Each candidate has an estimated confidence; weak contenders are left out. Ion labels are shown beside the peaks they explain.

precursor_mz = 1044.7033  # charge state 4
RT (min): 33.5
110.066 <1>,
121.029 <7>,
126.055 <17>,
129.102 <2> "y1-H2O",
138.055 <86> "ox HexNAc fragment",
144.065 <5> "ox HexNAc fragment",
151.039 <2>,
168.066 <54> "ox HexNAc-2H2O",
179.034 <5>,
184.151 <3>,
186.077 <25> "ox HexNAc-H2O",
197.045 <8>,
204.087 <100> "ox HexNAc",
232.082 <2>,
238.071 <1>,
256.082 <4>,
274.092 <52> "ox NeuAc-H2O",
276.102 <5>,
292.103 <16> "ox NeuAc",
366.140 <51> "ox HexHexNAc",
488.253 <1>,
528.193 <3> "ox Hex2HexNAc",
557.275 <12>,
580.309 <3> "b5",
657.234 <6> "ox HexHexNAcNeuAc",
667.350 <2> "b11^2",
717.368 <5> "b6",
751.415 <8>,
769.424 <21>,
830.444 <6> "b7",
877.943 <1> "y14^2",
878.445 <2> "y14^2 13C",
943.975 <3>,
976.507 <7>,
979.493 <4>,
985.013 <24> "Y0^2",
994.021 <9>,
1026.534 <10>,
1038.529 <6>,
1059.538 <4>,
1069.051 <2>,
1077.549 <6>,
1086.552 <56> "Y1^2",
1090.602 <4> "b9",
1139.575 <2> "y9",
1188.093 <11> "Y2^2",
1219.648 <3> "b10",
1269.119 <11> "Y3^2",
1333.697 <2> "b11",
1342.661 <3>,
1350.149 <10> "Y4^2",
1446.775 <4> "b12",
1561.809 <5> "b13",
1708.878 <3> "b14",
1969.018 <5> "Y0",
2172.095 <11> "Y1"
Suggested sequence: TIHDLHLFIENIDFN[+2204.7724]K as its M+2 isotope (good)
Mods: an N-glycan of composition HexNAc4Hex5NeuAc2 on N15; Elemental formula: C175H273N29O87; Source protein: Apolipoprotein B-100 (APOB, P04114); Protein positions: 2225-2240; Species: Homo sapiens; Precursor neutral mass: 4174.784 Da (M+2 peak); Order not fixed by the main ion series: T1-I2, H3-L5, F8-I9, N15-K16

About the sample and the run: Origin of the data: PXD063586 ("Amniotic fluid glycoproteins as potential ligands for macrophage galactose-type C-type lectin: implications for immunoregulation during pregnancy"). Taxonomy: Homo sapiens. The enzyme used for digestion was trypsin. Acquisition was done on Orbitrap Exploris 480.